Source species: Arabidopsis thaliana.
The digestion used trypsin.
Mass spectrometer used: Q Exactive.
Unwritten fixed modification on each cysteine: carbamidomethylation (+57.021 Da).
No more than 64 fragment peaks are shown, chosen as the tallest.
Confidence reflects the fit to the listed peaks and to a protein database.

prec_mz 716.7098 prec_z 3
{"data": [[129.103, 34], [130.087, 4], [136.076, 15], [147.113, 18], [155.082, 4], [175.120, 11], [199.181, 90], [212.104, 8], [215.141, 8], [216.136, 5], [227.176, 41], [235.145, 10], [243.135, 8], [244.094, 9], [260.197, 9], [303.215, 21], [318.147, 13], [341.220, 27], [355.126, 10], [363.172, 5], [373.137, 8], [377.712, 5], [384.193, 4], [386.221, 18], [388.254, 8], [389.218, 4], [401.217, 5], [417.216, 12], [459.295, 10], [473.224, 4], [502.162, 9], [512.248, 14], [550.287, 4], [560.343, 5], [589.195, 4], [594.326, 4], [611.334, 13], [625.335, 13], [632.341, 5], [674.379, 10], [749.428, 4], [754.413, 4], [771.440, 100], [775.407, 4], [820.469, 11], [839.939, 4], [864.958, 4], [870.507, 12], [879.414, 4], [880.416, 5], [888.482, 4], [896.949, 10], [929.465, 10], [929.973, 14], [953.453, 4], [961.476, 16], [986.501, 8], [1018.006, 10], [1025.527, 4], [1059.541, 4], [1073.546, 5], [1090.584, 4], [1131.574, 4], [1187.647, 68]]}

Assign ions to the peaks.
147.11: y1 | 260.20: y2 | 388.25: y3 | 459.30: y4 | 560.34: y5 | 674.38: y6 | 771.44: y7 | 386.22: y7(2+) | 870.51: y8 | 1090.58: y10 | 1187.65: y11 | 594.33: y11(2+) | 775.41: y14(2+) | 896.95: y16(2+) | 1018.01: y18(2+) | 227.18: b2 | 961.48: b8 | 129.10: y1-H2O | 130.09: y1-NH3 | 754.41: y7-NH3 | 377.71: y7-NH3(2+) | 1073.55: y10-NH3 | 199.18: a2 | 155.08: internal PG | 212.10: internal PN | 215.14: internal LE-CO | 216.14: internal SK | 243.14: internal LE | 244.09: internal DQ | 318.15: internal PGY | 355.13: internal EDQ-H2O | 363.17: internal M(+15.99)SK | 373.14: internal EDQ | 417.22: internal PGYV | 512.25: internal PNTAQ | 625.34: internal PNTAQI | 136.08: Y immonium

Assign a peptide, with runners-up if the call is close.
ILEDQM(+15.99)SKPGYVPNTAQIK
Match probability: 99%
Other candidates: none

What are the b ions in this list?
b2 and b8.